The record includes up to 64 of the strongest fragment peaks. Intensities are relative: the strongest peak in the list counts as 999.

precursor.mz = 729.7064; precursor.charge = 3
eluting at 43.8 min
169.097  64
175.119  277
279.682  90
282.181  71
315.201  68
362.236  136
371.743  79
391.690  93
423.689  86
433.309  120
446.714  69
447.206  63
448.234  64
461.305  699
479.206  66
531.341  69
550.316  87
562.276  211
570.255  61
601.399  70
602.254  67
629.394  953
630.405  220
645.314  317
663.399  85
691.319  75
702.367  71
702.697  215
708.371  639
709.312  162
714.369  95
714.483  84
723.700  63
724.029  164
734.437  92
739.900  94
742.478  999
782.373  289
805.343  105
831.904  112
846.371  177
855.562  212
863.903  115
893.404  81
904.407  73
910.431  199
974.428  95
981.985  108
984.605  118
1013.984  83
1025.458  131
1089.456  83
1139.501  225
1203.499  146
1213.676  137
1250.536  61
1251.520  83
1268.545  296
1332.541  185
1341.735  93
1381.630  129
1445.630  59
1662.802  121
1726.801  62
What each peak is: 175.119 [y(1)] | 448.234 [y(3)] | 562.276 [y(4)] | 709.312 [y(5)] | 846.371 [y(6)] | 423.689 [y(6)++] | 974.428 [y(7)] | 1089.456 [y(8)] | 1203.499 [y(9)] | 602.254 [y(9)++] | 1332.541 [y(10)] | 1445.630 [y(11)] | 1726.801 [y(14)] | 863.903 [y(14)++] | 362.236 [b(1)] | 461.305 [b(2)] | 629.394 [b(4)] | 742.478 [b(5)] | 855.562 [b(6)] | 984.605 [b(7)] | 1213.676 [b(9)] | 1341.735 [b(10)] | 739.900 [b(11)++] | 645.314 [y(5)-CH4SO] | 782.373 [y(6)-CH4SO] | 391.690 [y(6)-CH4SO++] | 910.431 [y(7)-CH4SO] | 479.206 [y(7)-NH3++] | 1025.458 [y(8)-CH4SO] | 1139.501 [y(9)-CH4SO] | 570.255 [y(9)-CH4SO++] | 1268.545 [y(10)-CH4SO] | 1381.630 [y(11)-CH4SO] | 1662.802 [y(14)-CH4SO] | 831.904 [y(14)-CH4SO++] | 433.309 [a(2)] | 601.399 [a(4)] | 714.483 [a(5)] | 708.371 [precursor-CH4SO+++] | 723.700 [precursor-H2O+++] | 724.029 [precursor-NH3+++] | 169.097 [int(PA)] | 282.181 [int(PAL)]
Candidates, best first:
- [+304.2071]-GVPALIENDQHM[+15.9949]NC[+57.0215]IR (high, 99%)
Modified residues: a TMTpro tag on the N-terminus, oxidation on M12 and carbamidomethylation on C14; Formula: C85[13C]7H152N26[15N]2O29S2; Calculated mass: 2186.0897 Da; Precursor error: +3.5 ppm; Bond coverage: 13 of 15; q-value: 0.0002; Order not shown by the fragments: P3-A4, C14-I15

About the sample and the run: The material is from Mus musculus. Recorded for this sample: extract: streptavidin-enriched biotinylated proteins; fraction: fraction 5. Peptides were produced with trypsin as the protease. Which fragmentation method? HCD.